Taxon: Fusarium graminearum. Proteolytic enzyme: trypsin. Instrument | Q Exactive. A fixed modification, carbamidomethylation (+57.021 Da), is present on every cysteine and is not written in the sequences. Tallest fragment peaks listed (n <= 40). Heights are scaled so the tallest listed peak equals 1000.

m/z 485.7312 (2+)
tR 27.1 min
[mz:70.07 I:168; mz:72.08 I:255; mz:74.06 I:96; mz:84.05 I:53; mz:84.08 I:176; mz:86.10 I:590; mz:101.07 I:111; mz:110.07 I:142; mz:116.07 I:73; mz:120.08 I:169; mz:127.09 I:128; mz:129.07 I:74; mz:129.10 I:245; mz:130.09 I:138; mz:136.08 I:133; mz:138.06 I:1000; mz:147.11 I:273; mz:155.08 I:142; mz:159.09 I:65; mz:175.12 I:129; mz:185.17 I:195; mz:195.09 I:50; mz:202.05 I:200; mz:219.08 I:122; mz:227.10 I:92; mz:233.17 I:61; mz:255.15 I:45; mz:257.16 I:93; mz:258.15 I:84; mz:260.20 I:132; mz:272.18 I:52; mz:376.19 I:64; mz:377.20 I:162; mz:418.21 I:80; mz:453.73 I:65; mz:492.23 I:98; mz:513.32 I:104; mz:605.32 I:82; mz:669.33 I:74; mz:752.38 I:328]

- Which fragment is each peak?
  147.11  y1 +K
377.20  y3 +TE
492.23  y4 +D
605.32  y5 +L
752.38  y6 +F
219.08  b2 +AM[Oxidation]
129.10  y1-H2O
130.09  y1-NH3
258.15  y2-H2O
155.08  b2-CH4SO
453.73  parent-CH4SO²⁺
376.19  internal FLD
74.06  immonium T
84.05  immonium E-H2O
84.08  immonium K-NH3
86.10  immonium L/I
120.08  immonium F

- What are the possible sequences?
  AM[Oxidation]FLDTEK
Conf.: confident, 99%

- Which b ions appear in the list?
  b2.

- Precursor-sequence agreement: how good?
  theoretical_mz=485.7311; error=+0.1 ppm.